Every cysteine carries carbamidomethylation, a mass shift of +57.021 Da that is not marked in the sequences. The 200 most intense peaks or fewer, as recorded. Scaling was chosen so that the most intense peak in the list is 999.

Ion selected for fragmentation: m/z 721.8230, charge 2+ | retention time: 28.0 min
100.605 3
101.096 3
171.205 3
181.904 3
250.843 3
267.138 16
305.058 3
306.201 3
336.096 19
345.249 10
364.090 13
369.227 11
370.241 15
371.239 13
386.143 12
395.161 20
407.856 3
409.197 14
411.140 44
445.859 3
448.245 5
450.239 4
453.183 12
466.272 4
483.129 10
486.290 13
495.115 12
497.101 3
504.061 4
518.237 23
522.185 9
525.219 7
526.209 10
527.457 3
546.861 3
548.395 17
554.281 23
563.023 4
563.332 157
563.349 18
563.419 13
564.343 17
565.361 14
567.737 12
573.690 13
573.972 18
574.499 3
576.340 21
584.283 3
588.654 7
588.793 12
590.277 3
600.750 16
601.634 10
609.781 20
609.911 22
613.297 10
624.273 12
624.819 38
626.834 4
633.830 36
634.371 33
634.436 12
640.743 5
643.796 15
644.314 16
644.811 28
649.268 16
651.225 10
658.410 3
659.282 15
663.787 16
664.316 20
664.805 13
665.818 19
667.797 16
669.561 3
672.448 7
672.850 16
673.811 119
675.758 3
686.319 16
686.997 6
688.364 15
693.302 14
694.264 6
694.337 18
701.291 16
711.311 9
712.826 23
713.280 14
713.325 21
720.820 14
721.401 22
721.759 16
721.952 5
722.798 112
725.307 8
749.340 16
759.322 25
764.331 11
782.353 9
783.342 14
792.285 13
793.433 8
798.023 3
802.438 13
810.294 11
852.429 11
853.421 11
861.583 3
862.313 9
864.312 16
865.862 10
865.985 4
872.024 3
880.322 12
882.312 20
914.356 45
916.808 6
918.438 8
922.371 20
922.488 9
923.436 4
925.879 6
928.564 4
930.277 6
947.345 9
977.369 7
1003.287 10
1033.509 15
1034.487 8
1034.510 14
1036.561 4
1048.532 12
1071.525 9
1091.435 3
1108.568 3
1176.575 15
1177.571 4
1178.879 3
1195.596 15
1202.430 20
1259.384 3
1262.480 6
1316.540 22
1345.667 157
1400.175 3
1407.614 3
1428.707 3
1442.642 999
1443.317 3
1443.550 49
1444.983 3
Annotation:
- y3+, 369.227
- y4+, 466.272
- y5+, 563.332
- y6+, 634.371
- y10++, 554.281
- y12++, 686.319
- b3+, 336.096
- b4+, 522.185
- b5+, 651.225
- b8+, 880.322
- b9+, 977.369
- y11-H3PO4+, 1176.575
- y11-H3PO4++, 588.793
- b6-H3PO4+, 624.273
- b7-H3PO4+, 711.311
- b8-H3PO4+, 782.353
- b8-H2O+, 862.313
- p-H3PO4++, 672.850
- p-H2O++, 712.826
- p+, 1442.642
- p-H2O++ isotope, 713.325
- y11-H3PO4+ isotope, 1177.571
Interpretation: APS(ph)WEASAPPPPR, 70% / APSWEAS(ph)APPPPR, 15%
The doubt is over which residue is modified.
From protein: G protein-regulated inducer of neurite outgrowth 1 (GPRIN1, Q7Z2K8)
Organism: Homo sapiens

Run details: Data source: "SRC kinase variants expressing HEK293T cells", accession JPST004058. Material from Homo sapiens was analysed. Recorded for this sample: strain: HEK293T; material: cell lysate; extract: TiO2 phosphopeptide enrichment. Proteolytic enzyme: trypsin.